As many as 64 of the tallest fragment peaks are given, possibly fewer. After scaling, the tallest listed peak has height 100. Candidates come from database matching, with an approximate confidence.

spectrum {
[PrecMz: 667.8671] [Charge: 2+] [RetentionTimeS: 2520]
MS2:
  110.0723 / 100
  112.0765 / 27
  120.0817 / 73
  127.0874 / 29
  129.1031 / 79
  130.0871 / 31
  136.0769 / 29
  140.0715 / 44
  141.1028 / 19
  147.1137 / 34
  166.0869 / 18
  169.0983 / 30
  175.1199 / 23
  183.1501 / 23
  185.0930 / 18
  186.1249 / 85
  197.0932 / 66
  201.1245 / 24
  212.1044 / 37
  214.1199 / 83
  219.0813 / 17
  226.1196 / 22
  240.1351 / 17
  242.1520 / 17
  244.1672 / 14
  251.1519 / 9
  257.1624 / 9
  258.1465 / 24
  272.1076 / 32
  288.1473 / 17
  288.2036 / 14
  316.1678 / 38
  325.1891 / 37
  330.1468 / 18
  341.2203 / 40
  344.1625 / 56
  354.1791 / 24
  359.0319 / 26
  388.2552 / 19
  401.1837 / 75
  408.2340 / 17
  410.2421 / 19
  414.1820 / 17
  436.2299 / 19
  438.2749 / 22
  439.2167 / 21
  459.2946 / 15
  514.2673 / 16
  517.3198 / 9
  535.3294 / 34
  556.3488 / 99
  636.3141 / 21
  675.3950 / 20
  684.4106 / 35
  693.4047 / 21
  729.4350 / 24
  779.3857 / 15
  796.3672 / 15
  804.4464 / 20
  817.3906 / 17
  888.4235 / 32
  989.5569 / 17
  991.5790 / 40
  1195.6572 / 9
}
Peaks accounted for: 147.1137 is y1, 388.2552 is y3, 459.2946 is y4, 556.3488 is y5, 693.4047 is y6, 991.5790 is y9, 1195.6572 is y11, 140.0715 is b1, 197.0932 is b2, 344.1625 is b3, 401.1837 is b4, 514.2673 is b5, 779.3857 is b7, 129.1031 is y1-H2O, 130.0871 is y1-NH3, 257.1624 is y2-H2O, 258.1465 is y2-NH3, 804.4464 is y7-NH3, 112.0765 is a1, 169.0983 is a2, 316.1678 is a3, 242.1520 is internal LQ, 410.2421 is internal PALQ, 436.2299 is internal GLQH, 110.0723 is immonium H, 120.0817 is immonium F
Proposed peptides:
* [Acetyl]-PGFGLQHPALQK (confidence 0.99)
Modified residues: acetylation on the N-terminus | Molecular formula: C62H95N17O16 | Calculated mass: 1333.7143 Da | Explained intensity: 50% | Protein match: Zinc finger and BTB domain-containing protein 39 (ZBTB39, O15060) | Taxon: Homo sapiens | Neutral mass: 1333.720 Da | Order not shown by the fragments: L10-Q11

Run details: The sample was obtained from Homo sapiens. Proteolysis was carried out with trypsin. Fragment ions were generated by HCD.